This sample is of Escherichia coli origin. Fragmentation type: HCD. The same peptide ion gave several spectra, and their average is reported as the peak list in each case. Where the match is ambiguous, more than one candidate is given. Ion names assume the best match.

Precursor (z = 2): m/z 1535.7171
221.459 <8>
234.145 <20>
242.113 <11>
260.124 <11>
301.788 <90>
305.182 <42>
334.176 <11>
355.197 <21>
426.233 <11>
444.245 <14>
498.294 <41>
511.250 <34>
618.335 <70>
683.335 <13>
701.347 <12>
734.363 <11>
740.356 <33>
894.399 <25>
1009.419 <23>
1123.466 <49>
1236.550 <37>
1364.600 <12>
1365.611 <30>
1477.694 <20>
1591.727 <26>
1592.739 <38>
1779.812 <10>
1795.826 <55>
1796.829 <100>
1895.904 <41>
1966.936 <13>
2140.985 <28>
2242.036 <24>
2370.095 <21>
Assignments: 234.145 (y2); 305.182 (y3); 734.363 (y7); 894.399 (y8); 1009.419 (y9); 1123.466 (y10); 1236.550 (y11); 1364.600 (y12); 1477.694 (y13); 1592.739 (y14); 1796.829 (y16); 1895.904 (y17); 1966.936 (y18); 2140.985 (y20); 2242.036 (y21); 2370.095 (y23); 260.124 (b3); 444.245 (b5); 701.347 (b7); 1779.812 (y16-NH3); 242.113 (b3-H2O); 355.197 (b4-H2O); 426.233 (b5-H2O); 683.335 (b7-H2O); 740.356 (b8-H2O)
Top candidate: TASLAQEGATSSAVGFN[Deamidated]IQLNDC[Carbamidomethyl]DTNVASK, probability 99%
Elemental formula: C126H204N36O51S | Share of listed intensity explained: 64% | Bond coverage: 18 of 29 | Protein match: Type-1 fimbrial protein, A chain (fimA, P04128) | Species: Escherichia coli